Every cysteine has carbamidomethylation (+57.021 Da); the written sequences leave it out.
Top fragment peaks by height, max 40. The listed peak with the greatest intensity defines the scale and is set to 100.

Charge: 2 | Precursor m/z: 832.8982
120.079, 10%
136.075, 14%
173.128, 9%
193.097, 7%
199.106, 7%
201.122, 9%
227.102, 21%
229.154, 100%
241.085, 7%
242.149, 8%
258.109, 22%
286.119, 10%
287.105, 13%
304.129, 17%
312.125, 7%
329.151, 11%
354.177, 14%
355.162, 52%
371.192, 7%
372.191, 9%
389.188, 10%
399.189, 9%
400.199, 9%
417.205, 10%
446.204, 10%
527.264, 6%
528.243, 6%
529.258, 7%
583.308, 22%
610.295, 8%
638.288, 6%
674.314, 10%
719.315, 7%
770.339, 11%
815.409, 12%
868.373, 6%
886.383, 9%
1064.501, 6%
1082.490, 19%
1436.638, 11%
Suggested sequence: GYGYGPYQPVPEQPL (prob. 60%); alternatively anything else (prob. 40%)
Measured neutral mass: 1663.782 Da
Annotation: 136.075: Imm-Y, 193.097: a2, 229.154: y2, 355.162: PEQ internal, 446.204: GPYQ internal, 583.308: y5, 1082.490: b10, 1436.638: b13

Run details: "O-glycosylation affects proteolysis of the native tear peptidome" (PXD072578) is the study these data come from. Species sampled: Homo sapiens. Experimental condition: material: tear fluid; extract: endogenous peptides (10 kDa filtrate). The peptides were measured without protease digestion. Instrument: Orbitrap Eclipse; fragmentation: HCD.